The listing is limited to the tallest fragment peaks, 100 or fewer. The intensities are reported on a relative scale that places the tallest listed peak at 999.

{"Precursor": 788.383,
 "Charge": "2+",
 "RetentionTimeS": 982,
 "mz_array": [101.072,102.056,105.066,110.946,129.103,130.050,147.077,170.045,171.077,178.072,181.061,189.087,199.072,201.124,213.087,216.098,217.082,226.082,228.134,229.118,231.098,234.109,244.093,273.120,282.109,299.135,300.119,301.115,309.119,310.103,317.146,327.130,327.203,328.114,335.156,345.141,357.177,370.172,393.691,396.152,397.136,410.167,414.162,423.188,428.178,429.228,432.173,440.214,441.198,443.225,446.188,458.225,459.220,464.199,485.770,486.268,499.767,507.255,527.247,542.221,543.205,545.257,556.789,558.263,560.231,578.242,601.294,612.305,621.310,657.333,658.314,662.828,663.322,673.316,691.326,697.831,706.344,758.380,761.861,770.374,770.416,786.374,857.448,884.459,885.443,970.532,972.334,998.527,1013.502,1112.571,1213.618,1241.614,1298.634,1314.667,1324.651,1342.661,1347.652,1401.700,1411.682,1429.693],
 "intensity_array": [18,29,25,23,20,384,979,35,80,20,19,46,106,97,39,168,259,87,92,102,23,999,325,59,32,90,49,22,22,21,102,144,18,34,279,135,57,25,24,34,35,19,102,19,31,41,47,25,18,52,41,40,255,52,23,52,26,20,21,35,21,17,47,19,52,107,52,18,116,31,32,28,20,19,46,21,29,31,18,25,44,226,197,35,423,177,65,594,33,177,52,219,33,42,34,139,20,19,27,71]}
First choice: VETRDGQVINETSQ
Estimated confidence: very strong
Modified residues: none | Formula: C63H106N20O27 | Calculated mass: 1574.7536 Da | Intensity explained: 83% | Source protein: Vimentin (Vim, P20152) | Observed mass: 1574.751 Da
Annotation: 147.077 [y1]; 234.109 [y2]; 335.156 [y3]; 464.199 [y4]; 578.242 [y5]; 691.326 [y6]; 1347.652 [y12]; 229.118 [b2]; 486.268 [b4]; 601.294 [b5]; 658.314 [b6]; 786.374 [b7]; 393.691 [b7++]; 885.443 [b8]; 443.225 [b8++]; 998.527 [b9]; 499.767 [b9++]; 1112.571 [b10]; 556.789 [b10++]; 1241.614 [b11]; 621.310 [b11++]; 1342.661 [b12]; 1429.693 [b13]; 130.050 [y1-NH3]; 216.098 [y2-H2O]; 217.082 [y2-NH3]; 317.146 [y3-H2O]; 446.188 [y4-H2O]; 560.231 [y5-H2O]; 673.316 [y6-H2O]; 612.305 [b11-H2O++]; 1324.651 [b12-H2O]; 662.828 [b12-H2O++]; 663.322 [b12-NH3++]; 1411.682 [b13-H2O]; 706.344 [b13-H2O++]; 201.124 [a2]; 758.380 [a7]; 857.448 [a8]; 970.532 [a9]; 1213.618 [a11]; 1314.667 [a12]; 1401.700 [a13]; 171.077 [int. TS-H2O]; 189.087 [int. TS]; 213.087 [int. ET-H2O]; 226.082 [int. NE-H2O]; 228.134 [int. QV]; 231.098 [int. ET]; 244.093 [int. NE]; 301.115 [int. DGQ]; 327.130 [int. NET-H2O]; 327.203 [int. VIN]; 345.141 [int. NET]; 357.177 [int. INE]; 432.173 [int. NETS]; 458.225 [int. INET]; 101.072 [imm Q]; 102.056 [imm E]

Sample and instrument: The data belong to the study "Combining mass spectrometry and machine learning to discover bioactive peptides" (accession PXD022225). Sampled organism(s): Mus musculus. Peptidome map of seven metabolically active mouse tissues (liver, muscle, ileum, brain, pancreas, epididymal and subcutaneous fat) from four diabetes-research mouse groups: leptin receptor-deficient db/db versus db/+ on C57BL/KS, and C57BL/6J on low-fat versus high-fat diet, with 12 animals per group. The data were used to train a machine learning model that ranks candidate bioactive peptides, some of which were then tested for function. Enzyme: none (no digestion step). Ions fragmented via HCD.